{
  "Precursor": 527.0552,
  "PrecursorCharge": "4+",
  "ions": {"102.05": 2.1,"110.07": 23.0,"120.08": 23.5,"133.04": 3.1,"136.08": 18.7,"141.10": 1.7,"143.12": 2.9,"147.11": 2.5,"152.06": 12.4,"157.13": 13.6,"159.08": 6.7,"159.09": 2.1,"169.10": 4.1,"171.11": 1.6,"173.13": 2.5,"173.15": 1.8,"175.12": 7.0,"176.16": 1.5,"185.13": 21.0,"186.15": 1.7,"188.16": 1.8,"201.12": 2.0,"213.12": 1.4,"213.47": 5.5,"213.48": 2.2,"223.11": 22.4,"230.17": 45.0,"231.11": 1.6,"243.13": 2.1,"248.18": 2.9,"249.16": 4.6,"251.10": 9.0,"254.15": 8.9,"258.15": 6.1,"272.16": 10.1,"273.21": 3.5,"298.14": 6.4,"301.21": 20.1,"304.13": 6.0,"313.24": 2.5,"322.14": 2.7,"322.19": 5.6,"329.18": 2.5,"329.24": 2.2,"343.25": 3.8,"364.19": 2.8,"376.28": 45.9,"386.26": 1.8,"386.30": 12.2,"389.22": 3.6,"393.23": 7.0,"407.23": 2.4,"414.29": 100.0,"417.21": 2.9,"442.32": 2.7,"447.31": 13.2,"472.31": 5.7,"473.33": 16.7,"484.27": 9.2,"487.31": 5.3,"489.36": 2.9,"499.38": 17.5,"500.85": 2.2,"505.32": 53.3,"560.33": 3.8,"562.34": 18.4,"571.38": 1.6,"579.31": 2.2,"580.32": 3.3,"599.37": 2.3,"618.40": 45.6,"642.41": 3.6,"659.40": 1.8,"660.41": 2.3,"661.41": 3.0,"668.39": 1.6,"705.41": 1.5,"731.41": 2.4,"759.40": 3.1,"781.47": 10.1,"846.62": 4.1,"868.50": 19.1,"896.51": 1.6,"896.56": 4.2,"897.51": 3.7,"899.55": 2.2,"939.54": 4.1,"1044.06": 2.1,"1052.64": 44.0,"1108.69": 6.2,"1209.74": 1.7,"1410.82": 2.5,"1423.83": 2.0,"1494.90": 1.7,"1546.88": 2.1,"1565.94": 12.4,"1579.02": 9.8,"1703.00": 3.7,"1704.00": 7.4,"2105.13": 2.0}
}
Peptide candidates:
- TGVAVNK(+229.16)PAEFTVDAK(+229.16) (0.90)
Mods: a TMT 6/10/11-plex tag on K7 and a TMT 6/10/11-plex tag on K16; Chemical formula: C89[13C]8H159N21[15N]2O28; Monoisotopic mass: 2104.1934 Da; Precursor error: -0.8 ppm; Matched intensity: 19%; Bonds covered: 8 of 15; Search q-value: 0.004; Organism: Homo sapiens; Precursor neutral mass: 2104.192 Da
Peaks accounted for:
102.05 → immonium E
120.08 → immonium F
159.08 → b2
230.17 → tag ion
258.15 → b3
329.18 → b4
376.28 → y1
447.31 → y2
562.34 → y3
661.41 → y4
899.55 → b7
1546.88 → y10-NH3

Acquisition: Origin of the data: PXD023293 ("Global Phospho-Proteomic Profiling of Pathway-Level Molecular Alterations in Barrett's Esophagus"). The sample is from Homo sapiens. The sample: material: esophageal biopsy; multiplexed: Barrett's esophagus, paired adjacent normal and non-Barrett's control biopsies. Digestion protease: trypsin. For these measurements the instrument was Q Exactive HF-X. Where isotope peaks gave a fragment's charge, it was converted to its singly charged m/z.